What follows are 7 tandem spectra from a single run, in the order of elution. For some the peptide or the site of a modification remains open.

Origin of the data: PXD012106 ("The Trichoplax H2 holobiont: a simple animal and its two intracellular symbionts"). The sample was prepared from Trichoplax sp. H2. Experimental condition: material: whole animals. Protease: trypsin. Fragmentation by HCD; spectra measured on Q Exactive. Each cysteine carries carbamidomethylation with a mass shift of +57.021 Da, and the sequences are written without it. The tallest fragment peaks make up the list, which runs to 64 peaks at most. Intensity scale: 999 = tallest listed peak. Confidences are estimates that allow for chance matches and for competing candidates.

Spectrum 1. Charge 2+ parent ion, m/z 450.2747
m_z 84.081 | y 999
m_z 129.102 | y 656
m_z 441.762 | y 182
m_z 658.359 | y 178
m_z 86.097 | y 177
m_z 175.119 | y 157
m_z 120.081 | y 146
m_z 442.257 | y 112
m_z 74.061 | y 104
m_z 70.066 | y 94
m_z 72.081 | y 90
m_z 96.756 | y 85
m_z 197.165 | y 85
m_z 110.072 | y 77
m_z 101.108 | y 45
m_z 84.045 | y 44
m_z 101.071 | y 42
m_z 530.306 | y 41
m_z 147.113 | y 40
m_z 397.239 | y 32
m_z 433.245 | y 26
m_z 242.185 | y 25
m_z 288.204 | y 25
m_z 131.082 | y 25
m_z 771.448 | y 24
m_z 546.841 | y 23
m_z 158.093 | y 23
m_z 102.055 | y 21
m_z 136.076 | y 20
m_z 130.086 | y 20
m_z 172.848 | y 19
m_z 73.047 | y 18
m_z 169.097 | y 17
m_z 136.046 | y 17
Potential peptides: {"KLQNQLR": 0.90}
Calculated monoisotopic mass: 898.5348 Da; Error: -0.0 ppm; Matched intensity: 53%; Order taken from the database: N4-Q5
Fragment matches:
  175.119 y1
  288.204 y2
  530.306 y4
  658.359 y5
  771.448 y6
  242.185 b2
  158.093 y1-NH3
  101.108 a1
  441.762 precursor-NH3++
  84.045 Q-NH3 immonium
  84.081 K-NH3 immonium
  86.097 L/I immonium
  101.071 Q immonium

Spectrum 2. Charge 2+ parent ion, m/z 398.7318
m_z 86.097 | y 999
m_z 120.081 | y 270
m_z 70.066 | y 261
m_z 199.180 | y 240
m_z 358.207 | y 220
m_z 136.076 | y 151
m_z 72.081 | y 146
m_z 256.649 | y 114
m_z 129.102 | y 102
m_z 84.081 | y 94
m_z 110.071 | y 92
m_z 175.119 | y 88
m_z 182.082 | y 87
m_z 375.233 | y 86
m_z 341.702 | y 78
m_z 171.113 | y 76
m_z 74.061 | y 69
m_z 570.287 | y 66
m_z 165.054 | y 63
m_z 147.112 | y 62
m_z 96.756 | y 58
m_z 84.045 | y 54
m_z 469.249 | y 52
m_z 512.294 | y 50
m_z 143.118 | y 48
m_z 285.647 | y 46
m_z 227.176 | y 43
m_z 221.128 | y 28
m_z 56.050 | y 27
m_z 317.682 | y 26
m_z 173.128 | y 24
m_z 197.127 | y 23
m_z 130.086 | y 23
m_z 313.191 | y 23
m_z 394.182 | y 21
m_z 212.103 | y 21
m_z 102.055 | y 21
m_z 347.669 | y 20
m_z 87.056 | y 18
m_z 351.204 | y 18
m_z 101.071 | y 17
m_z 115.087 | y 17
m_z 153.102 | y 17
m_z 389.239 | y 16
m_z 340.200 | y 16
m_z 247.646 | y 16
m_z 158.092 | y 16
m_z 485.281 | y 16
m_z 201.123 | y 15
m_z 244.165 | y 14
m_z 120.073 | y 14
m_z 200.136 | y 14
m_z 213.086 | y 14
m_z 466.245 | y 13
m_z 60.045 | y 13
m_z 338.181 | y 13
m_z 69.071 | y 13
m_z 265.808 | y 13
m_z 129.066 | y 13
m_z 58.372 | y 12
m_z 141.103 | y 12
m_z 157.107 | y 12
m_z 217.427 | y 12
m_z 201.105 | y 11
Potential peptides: no peptide assigned

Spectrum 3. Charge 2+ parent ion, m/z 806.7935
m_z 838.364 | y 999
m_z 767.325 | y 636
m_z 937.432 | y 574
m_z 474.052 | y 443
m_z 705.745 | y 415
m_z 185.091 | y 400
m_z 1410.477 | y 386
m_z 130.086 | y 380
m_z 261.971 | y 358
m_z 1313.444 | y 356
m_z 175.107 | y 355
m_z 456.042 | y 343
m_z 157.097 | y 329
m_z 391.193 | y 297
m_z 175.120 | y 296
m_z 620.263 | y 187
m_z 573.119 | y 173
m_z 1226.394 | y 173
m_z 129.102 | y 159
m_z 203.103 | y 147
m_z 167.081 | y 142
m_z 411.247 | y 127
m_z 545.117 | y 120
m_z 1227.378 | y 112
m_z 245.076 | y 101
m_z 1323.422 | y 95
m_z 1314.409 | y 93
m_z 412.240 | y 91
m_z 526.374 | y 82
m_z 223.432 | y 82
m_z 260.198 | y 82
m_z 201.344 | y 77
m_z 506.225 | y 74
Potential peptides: not identified

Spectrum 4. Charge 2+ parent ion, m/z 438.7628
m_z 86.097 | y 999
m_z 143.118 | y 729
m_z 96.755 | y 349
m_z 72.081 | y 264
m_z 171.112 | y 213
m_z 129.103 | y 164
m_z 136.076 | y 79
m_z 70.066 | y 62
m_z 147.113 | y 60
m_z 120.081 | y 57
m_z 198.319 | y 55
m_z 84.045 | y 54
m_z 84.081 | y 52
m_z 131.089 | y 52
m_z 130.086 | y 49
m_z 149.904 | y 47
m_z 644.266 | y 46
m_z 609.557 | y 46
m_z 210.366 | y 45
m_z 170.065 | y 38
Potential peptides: unassigned

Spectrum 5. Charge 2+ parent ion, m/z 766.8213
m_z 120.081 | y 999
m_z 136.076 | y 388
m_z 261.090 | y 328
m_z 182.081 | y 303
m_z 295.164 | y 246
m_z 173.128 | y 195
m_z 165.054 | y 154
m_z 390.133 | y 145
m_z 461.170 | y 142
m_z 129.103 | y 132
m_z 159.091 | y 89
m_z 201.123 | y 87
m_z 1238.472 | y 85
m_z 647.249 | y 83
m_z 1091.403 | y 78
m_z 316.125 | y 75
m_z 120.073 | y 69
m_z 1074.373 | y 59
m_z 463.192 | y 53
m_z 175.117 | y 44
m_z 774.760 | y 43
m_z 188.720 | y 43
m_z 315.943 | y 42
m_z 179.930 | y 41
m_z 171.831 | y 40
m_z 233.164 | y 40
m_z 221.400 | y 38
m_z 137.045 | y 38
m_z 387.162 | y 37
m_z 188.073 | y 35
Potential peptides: no reliable match

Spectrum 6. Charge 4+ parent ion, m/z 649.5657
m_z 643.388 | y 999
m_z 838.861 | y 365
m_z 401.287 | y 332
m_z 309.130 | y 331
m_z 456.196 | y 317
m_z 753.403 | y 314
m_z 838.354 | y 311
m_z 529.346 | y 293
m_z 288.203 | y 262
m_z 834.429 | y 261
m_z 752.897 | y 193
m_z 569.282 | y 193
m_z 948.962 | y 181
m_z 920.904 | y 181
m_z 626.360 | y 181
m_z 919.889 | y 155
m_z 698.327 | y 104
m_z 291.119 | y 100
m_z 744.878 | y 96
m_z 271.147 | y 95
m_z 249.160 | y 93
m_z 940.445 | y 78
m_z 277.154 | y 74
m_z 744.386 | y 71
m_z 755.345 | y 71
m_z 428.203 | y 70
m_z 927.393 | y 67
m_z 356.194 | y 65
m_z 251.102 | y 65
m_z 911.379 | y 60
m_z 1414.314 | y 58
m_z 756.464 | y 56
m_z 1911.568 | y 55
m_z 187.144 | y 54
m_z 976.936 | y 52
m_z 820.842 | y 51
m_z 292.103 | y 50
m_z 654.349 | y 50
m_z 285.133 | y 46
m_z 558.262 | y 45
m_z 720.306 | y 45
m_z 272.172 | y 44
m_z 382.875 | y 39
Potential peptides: no peptide assigned

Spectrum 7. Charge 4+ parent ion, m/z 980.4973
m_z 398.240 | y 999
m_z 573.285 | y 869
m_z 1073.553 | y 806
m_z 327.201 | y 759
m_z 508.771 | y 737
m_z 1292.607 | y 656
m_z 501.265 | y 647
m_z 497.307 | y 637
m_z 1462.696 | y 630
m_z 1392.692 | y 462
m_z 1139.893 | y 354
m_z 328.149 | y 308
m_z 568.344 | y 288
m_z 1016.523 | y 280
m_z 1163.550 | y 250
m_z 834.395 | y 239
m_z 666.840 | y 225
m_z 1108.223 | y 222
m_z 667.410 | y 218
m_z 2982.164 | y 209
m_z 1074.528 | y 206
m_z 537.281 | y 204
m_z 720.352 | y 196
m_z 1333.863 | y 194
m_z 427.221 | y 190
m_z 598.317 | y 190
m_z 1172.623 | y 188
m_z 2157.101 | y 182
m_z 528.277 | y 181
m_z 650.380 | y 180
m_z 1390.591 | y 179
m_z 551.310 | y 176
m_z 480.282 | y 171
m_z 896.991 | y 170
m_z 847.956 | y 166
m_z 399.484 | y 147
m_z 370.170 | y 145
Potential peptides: no reliable match